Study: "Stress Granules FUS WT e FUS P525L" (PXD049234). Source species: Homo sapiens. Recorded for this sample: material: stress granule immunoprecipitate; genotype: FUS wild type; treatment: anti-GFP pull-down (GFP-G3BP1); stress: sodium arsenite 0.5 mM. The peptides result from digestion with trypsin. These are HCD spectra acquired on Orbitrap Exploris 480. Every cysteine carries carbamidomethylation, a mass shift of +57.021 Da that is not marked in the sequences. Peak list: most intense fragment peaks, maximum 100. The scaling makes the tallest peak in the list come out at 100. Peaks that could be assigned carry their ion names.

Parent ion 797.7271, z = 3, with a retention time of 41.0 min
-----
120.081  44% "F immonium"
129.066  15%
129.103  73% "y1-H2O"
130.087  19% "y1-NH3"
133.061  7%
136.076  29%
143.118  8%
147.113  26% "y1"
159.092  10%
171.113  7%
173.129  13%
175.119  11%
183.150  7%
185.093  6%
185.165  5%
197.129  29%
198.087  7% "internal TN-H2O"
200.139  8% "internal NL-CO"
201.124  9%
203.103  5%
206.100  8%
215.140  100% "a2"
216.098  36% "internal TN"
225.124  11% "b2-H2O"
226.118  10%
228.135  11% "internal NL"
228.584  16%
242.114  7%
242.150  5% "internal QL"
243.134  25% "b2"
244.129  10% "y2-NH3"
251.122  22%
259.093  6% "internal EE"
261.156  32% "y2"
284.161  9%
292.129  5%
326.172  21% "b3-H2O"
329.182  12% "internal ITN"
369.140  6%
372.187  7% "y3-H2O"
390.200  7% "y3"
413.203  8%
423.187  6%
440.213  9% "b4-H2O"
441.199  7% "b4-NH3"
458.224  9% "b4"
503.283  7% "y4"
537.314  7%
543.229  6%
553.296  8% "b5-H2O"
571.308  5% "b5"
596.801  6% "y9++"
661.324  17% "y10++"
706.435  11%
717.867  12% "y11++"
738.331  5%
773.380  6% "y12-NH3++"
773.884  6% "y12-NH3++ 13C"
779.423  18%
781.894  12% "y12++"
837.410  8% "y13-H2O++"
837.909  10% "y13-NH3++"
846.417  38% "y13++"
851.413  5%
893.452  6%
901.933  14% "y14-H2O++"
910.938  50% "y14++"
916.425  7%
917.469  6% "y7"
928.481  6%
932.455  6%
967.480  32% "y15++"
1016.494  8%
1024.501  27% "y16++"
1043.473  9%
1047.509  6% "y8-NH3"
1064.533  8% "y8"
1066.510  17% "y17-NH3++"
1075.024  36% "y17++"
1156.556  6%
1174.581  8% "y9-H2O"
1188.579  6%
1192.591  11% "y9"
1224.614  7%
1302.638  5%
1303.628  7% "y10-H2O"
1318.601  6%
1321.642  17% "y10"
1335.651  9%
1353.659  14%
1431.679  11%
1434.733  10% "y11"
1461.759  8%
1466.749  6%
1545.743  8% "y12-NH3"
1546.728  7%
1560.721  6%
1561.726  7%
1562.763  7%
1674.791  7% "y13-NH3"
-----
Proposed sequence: EITNLEEQLEQFREELENK
Reliability: 0.99
Formula: C102H163N27O39; Monoisotopic mass: 2390.1601 Da; Mass error: -0.3 ppm; Intensity explained: 66%; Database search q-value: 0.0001; Protein: A-kinase anchor protein 9 (AKAP9, Q99996); Residues: 2204-2222; Protein's organism: Homo sapiens; Measured neutral mass: 2390.159 Da; Order taken from the database: E1-I2, R13-E15